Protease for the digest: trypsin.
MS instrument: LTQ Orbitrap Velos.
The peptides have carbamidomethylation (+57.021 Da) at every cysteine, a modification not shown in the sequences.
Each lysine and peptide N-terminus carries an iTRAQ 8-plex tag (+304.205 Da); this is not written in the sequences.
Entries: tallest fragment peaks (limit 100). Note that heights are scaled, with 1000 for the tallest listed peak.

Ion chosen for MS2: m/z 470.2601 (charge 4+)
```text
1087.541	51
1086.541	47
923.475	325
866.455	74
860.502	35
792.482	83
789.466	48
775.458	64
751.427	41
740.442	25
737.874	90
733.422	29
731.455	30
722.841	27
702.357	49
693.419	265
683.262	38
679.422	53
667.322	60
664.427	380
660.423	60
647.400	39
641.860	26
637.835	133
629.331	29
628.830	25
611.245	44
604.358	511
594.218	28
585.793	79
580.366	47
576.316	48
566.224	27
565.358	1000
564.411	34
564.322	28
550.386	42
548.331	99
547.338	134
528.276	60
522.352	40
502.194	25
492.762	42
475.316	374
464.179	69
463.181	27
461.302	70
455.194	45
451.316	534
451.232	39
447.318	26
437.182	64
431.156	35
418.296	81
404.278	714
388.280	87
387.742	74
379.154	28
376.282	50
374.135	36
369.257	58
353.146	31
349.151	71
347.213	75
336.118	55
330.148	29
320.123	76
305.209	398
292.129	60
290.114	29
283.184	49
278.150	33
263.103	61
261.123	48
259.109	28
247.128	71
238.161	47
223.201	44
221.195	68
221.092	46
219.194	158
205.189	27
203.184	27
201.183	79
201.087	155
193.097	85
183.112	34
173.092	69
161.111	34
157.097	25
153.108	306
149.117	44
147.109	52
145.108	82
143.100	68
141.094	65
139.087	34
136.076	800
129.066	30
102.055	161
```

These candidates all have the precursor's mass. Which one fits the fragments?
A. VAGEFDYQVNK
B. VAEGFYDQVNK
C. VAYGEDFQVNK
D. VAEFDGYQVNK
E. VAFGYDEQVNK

Candidate D. Matching the b and y ions to the spectrum gives 11 for A, 12 for B, 10 for C, 15 for D and 11 for E.

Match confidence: 99%
Matched peaks: [(102.055, "E immonium"), (136.076, "Y immonium"), (173.092, "AE-28 internal"), (193.097, "GY-28 internal"), (201.087, "AE internal"), (221.092, "GY internal"), (263.103, "FD internal"), (283.184, "y_2(2+)"), (292.129, "YQ internal"), (305.209, "tag ion"), (320.123, "FDG internal"), (336.118, "DGY internal"), (349.151, "GYQ internal"), (376.282, "a_1"), (404.278, "b_1"), (447.318, "a_2"), (451.316, "y_1"), (463.181, "AEFD internal"), (464.179, "DGYQ internal"), (475.316, "b_2"), (548.331, "y_2-17"), (565.358, "y_2"), (604.358, "b_3"), (628.830, "y_8-18(2+)"), (629.331, "y_8-18(2+) M+1"), (637.835, "y_8(2+)"), (647.400, "y_3-17"), (664.427, "y_3"), (702.357, "y_9(2+)"), (733.422, "b_4-18"), (737.874, "y_10(2+)"), (751.427, "b_4"), (775.458, "y_4-17"), (792.482, "y_4"), (866.455, "b_5"), (923.475, "b_6"), (1086.541, "b_7"), (1087.541, "b_7 M+1")]